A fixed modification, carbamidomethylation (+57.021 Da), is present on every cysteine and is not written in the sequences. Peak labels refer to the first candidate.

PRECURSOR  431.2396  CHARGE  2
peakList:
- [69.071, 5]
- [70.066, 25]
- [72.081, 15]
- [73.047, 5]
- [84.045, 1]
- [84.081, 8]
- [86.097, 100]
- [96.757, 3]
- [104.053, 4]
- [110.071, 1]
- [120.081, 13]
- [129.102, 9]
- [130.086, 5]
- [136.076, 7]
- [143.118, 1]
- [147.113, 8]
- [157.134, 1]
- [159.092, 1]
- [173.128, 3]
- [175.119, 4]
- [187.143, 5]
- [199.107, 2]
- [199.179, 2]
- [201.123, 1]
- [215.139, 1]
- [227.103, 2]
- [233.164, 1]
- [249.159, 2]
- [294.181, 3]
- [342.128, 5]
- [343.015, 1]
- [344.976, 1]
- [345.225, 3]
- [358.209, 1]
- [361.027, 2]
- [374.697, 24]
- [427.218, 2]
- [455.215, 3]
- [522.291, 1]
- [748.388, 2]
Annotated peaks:
y1 +K: 147.113
y2 +F: 294.181
y4 +DI: 522.291
y6 +PE: 748.388
y6++: 374.697
b4: 455.215
y1-H2O: 129.102
y1-NH3: 130.086
a4: 427.218
internal PE-CO: 199.107
internal PE: 227.103
internal PED: 342.128
imm(P): 70.066
imm(E-H2O): 84.045
imm(K-NH3): 84.081
imm(L/I): 86.097
imm(F): 120.081
Candidate: IPEDIFK
Chance of being right: 0.90
Backbone bonds with an ion: 5 of 6
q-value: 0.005
Measured neutral mass: 860.465 Da

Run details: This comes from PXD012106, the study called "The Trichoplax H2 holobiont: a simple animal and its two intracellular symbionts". Organism(s): Trichoplax sp. H2. Sample conditions: material: whole animals. The digest was prepared with trypsin. Instrument and fragmentation method: Q Exactive, HCD.